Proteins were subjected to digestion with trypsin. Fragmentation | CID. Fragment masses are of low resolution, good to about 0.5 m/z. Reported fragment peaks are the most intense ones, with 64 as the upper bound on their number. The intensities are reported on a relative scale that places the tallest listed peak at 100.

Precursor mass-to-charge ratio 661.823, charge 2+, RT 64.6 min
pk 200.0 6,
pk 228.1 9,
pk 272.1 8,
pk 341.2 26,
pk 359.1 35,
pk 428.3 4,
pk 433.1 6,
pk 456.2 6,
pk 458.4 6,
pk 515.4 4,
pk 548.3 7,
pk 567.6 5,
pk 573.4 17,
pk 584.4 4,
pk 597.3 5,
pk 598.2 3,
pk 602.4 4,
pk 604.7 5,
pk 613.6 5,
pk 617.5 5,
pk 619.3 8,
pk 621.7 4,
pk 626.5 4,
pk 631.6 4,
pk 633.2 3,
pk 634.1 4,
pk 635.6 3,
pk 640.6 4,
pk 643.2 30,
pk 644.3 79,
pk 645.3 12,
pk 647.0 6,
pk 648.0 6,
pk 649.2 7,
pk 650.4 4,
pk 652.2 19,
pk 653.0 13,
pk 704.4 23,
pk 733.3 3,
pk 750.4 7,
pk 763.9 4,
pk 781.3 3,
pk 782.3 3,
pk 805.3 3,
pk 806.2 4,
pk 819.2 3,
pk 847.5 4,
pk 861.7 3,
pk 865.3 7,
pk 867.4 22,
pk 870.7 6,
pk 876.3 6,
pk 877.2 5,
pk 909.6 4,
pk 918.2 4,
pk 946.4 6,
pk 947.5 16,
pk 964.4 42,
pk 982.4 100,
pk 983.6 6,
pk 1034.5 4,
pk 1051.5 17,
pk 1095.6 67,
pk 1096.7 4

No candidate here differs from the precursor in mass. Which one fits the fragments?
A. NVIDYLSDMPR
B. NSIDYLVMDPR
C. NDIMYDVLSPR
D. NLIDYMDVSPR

Answer: D
Ion matches (b and y): 4 for A, 5 for B, 5 for C and 18 for D.

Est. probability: 0.99
Fragment matches:
b2 228.1
y2 272.1
b3 341.2
y3 359.1
a4 428.3
b4 456.2
y4 458.4
y9^2 548.3
y5 573.4
b5 619.3
y6 704.4
b6-17 733.3
b6 750.4
b7 865.3
y7 867.4
b8-18 946.4
b8-17 947.5
b8 964.4
y8 982.4
y8 M+1 983.6
b9-17 1034.5
b9 1051.5
y9 1095.6
y9 M+1 1096.7